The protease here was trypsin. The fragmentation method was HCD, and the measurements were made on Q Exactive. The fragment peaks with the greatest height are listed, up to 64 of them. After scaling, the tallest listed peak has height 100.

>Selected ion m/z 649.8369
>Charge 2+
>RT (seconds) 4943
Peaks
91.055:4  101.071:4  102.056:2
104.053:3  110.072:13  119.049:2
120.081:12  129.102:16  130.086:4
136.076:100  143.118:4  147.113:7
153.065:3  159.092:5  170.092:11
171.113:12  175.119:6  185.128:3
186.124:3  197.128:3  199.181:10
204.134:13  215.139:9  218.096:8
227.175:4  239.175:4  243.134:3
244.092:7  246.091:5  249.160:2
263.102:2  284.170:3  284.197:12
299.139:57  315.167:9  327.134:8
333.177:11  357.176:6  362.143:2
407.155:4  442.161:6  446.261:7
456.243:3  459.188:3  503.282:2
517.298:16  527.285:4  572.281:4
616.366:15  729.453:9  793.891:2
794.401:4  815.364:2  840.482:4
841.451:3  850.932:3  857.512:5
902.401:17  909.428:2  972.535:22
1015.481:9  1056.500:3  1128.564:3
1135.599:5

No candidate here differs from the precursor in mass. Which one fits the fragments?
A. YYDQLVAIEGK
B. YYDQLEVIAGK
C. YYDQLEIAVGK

A, that is, YYDQLVAIEGK.

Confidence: 99%
Ion assignments: 101.071 is imm. Q | 102.056 is imm. E | 129.102 is y1-H2O | 130.086 is y1-NH3 | 136.076 is imm. Y | 143.118 is int VA-CO | 147.113 is y1 | 171.113 is int VA | 185.128 is int AI | 186.124 is y2-H2O | 204.134 is y2 | 215.139 is int IE-CO | 243.134 is int IE | 244.092 is int DQ | 284.197 is int LVA | 299.139 is a2 | 315.167 is y3-H2O | 327.134 is b2 | 333.177 is y3 | 357.176 is int DQL | 407.155 is int YDQ | 442.161 is b3 | 446.261 is y4 | 456.243 is int DQLV | 517.298 is y5 | 616.366 is y6 | 729.453 is y7 | 840.482 is y8-NH3 | 857.512 is y8 | 972.535 is y9 | 1135.599 is y10